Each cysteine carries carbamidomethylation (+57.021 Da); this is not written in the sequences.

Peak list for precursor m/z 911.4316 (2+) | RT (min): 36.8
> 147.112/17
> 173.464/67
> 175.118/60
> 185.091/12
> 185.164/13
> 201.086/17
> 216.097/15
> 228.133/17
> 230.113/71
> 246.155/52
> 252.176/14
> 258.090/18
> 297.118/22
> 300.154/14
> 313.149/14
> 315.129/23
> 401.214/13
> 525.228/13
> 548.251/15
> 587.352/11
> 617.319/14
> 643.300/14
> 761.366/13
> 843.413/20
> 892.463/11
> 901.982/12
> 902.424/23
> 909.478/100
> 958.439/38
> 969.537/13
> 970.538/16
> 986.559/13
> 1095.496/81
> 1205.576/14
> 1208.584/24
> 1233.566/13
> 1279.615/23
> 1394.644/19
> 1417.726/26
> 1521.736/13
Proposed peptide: EQGLDAIHDTVHEMAR (prob. 99%)
PTMs: none; Calculated mass: 1820.8475 Da; Mass error: +0.6 ppm; Matched intensity: 51%; Order not shown by the fragments: E1-G3, T10-V11, H12-M14
Explained peaks:
> 147.112/17 ?
> 173.464/67 ?
> 175.118/60 y_1
> 185.091/12 ?
> 185.164/13 ?
> 201.086/17 ?
> 216.097/15 ?
> 228.133/17 ?
> 230.113/71 a_2
> 246.155/52 y_2
> 252.176/14 ?
> 258.090/18 ?
> 297.118/22 b_3-H2O
> 300.154/14 LDA internal
> 313.149/14 ?
> 315.129/23 b_3
> 401.214/13 ?
> 525.228/13 b_5-H2O
> 548.251/15 y_9(2+)
> 587.352/11 ?
> 617.319/14 ?
> 643.300/14 y_5
> 761.366/13 ?
> 843.413/20 y_7
> 892.463/11 ?
> 901.982/12 ?
> 902.424/23 parent-H2O(2+)
> 909.478/100 ?
> 958.439/38 y_8
> 969.537/13 ?
> 970.538/16 ?
> 986.559/13 ?
> 1095.496/81 y_9
> 1205.576/14 ?
> 1208.584/24 y_10
> 1233.566/13 ?
> 1279.615/23 y_11
> 1394.644/19 y_12
> 1417.726/26 ?
> 1521.736/13 ?

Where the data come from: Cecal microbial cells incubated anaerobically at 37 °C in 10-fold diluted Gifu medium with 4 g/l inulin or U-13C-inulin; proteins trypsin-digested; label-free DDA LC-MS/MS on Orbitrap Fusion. Proteolysis was carried out with trypsin. The peptide ions were fragmented by HCD; the mass spectrometer was Orbitrap Fusion.